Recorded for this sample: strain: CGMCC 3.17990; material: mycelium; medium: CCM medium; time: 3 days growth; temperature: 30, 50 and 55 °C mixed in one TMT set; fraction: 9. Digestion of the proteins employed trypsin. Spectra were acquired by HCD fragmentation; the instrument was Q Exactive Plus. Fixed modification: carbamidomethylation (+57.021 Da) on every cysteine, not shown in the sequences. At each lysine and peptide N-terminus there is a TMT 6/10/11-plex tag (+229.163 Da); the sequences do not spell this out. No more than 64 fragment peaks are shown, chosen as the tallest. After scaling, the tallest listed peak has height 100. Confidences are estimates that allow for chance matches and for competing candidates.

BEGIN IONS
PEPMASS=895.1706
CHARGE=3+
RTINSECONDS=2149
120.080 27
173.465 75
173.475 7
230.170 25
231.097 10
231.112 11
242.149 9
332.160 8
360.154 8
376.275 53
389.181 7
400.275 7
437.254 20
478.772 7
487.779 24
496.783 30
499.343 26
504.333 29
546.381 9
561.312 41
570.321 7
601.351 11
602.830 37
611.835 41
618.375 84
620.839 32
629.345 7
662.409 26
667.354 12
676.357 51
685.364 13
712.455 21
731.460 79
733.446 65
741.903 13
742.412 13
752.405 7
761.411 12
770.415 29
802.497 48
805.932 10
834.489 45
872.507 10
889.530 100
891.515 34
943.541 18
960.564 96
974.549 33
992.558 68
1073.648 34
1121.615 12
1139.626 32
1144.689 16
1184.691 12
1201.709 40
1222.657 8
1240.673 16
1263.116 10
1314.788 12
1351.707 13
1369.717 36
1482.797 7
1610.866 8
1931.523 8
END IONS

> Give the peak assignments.
376.275 y1 +K, 504.333 y2 +Q, 618.375 y3 +N, 731.460 y4 +L, 802.497 y5 +A, 889.530 y6 +S, 960.564 y7 +A, 1073.648 y8 +I, 1144.689 y9 +A, 1201.709 y10 +G, 601.351 y10++, 1314.788 y11 +I, 400.275 b2 +GI, 499.343 b3 +V, 662.409 b4 +Y, 733.446 b5 +A, 834.489 b6 +T, 891.515 b7 +G, 992.558 b8 +T, 1139.626 b9 +F, 1240.673 b10 +T, 1369.717 b11 +E, 1482.797 b12 +I, 1610.866 b14 +GA, 872.507 y6-NH3, 943.541 y7-NH3, 1184.691 y10-NH3, 974.549 b8-H2O, 1121.615 b9-H2O, 1222.657 b10-H2O, 1351.707 b11-H2O, 231.097 internal TE, 242.149 internal IGA, 120.080 immonium F, 230.170 whole tag

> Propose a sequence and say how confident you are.
GIVYATGTFTEIGAIASALNQK
Match confidence: 99%
Not ruled out: none

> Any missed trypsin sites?
Missed cleavages: none.

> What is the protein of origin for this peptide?
P-type Na(+) transporter (CTHT_0049790, G0SBC9, Chaetomium thermophilum), residues 230 to 251.